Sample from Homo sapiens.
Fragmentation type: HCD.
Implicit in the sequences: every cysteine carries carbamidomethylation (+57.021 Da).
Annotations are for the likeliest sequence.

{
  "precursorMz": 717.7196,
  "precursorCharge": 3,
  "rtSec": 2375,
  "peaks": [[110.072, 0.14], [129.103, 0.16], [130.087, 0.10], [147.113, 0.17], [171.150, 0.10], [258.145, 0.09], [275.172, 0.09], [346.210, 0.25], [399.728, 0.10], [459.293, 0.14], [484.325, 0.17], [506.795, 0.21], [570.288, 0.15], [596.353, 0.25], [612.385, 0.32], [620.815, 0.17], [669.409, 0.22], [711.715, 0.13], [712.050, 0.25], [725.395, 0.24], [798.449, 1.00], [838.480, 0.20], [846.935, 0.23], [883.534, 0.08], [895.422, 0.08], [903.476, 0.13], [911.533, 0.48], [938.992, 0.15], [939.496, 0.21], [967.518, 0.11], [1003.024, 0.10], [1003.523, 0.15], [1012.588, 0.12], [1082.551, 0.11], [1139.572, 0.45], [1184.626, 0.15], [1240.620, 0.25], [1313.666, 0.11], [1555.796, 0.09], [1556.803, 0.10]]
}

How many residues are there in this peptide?
Residues: 19.

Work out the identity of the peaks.
y1 +K (147.113), y2 +Q (275.172), y3 +A (346.210), y4 +I (459.293), y5 +H (596.353), y6 +E (725.395), y7 +L (838.480), y8 +E (967.518), y9 +D (1082.551), y10 +G (1139.572), y10++ (570.288), y11 +T (1240.620), y11++ (620.815), b4 (484.325), b5 +Q (612.385), b6 +G (669.409), b7 +E (798.449), b7++ (399.728), b8 +L (911.533), b9 +T (1012.588), b9++ (506.795), b11 +GD (1184.626), b12 +E (1313.666), b14 +LE (1555.796), b15++ +H (846.935), b16++ +I (903.476), b17++ +A (938.992), b18++ +Q (1003.024), y1-H2O (129.103), y1-NH3 (130.087), y2-NH3 (258.145), a8 (883.534), precursor-H2O+++ (711.715), precursor-NH3+++ (712.050), imm H (110.072), b17++ 13C (939.496), b18++ 13C (1003.523), b14 13C (1556.803)

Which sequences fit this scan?
RLTLQGELTGDELEHIAQK [99%]

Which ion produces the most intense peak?
That peak, m/z 798.449, is b7: the first 7 residues (RLTLQGE), charge 1+.

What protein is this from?
Tuftelin (TUFT1, Q9NNX1), residues 27 to 45.